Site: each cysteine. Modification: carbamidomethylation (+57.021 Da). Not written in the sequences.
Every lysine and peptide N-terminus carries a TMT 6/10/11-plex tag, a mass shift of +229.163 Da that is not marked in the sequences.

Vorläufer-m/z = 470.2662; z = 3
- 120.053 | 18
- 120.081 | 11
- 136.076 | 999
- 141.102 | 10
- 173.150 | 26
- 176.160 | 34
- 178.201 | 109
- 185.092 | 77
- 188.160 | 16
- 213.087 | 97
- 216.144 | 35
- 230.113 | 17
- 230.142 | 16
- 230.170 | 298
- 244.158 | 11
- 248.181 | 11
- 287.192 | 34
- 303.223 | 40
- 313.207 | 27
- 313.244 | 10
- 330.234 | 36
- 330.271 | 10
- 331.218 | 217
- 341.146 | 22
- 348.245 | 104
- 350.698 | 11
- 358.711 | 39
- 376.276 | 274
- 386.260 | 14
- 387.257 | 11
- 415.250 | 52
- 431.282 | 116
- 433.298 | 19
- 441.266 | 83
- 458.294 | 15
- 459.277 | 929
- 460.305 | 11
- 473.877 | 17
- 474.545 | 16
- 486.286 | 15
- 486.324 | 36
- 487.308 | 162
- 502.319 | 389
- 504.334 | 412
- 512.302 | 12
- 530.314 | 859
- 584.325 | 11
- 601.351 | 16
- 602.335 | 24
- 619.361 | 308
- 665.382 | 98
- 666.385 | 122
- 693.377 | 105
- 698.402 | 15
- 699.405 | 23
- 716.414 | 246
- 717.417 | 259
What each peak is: imm Y at 136.076, int(PD-CO) at 185.092, int(PD) at 213.087, tag ion at 230.170, y2-NH3²⁺ at 244.158, a1 at 303.223, b1 at 331.218, int(PDQ) at 341.146, y4²⁺ at 358.711, y1 at 376.276, a2 at 431.282, b2-H2O at 441.266, b2 at 459.277, y2-H2O at 486.324, y2-NH3 at 487.308, a3 at 502.319, y2 at 504.334, b3-H2O at 512.302, b3 at 530.314, y3-H2O at 601.351, y3-NH3 at 602.335, y3 at 619.361, a4 at 665.382, b4 at 693.377, y4-H2O at 698.402, y4 at 716.414
Suggested sequence: TQAYPDQK
Confidence: secure
PTMs: only the fixed ones | Molecular formula: C57[13C]8H103N13[15N]2O19 | Error: +0.3 ppm | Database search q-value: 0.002 | Source protein: Phosphoglucomutase-1 (Pgm1, Q9D0F9) | Location: 9-16

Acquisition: organism=Mus musculus. Sample conditions: run type: fraction series; material: liver; genotype: Hlcs floxed; time: 24 h fasted; tmt mix: eGFP-injected control and iCre-injected Hlcs liver knockout; fraction: 15. The digesting enzyme was trypsin. MS instrument: Orbitrap Fusion Lumos | fragmentation: HCD.